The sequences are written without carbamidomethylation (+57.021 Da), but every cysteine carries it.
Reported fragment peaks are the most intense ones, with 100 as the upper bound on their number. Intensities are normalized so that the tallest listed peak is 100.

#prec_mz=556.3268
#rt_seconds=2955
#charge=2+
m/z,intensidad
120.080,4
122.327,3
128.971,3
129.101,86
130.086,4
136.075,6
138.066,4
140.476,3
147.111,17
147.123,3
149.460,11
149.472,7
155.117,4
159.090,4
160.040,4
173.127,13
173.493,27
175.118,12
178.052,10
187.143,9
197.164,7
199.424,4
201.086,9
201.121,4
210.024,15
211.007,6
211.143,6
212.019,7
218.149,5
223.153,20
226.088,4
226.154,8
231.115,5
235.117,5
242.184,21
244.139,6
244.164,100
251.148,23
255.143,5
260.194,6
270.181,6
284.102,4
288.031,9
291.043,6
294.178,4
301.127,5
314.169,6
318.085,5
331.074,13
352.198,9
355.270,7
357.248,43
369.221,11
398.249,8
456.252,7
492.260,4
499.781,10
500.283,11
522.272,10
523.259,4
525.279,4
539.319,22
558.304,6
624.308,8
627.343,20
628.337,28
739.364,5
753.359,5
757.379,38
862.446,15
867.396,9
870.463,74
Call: LKLEATSPPR (0.99)
PTMs: none
Formula: C49H86N14O15
Theoretical neutral mass: 1110.6397 Da
Cleavages seen: 7 of 9
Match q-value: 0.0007
From protein: Phospholipid transfer protein (Pltp, P55065)
Species: Mus musculus
Observed mass: 1110.639 Da
What each peak is:
175.12: y1
369.22: y3
456.25: y4
628.34: y6
757.38: y7
870.46: y8
499.78: y9++
242.18: b2
355.27: b3
255.14: y2-NH3
352.20: y3-NH3
739.36: y7-H2O
314.17: internal-LEA
500.28: y9++ isotope

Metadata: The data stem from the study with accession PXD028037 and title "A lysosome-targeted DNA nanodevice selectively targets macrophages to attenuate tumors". Biological source: Mus musculus. Digestion: trypsin. Acquired on Orbitrap Fusion Lumos with HCD.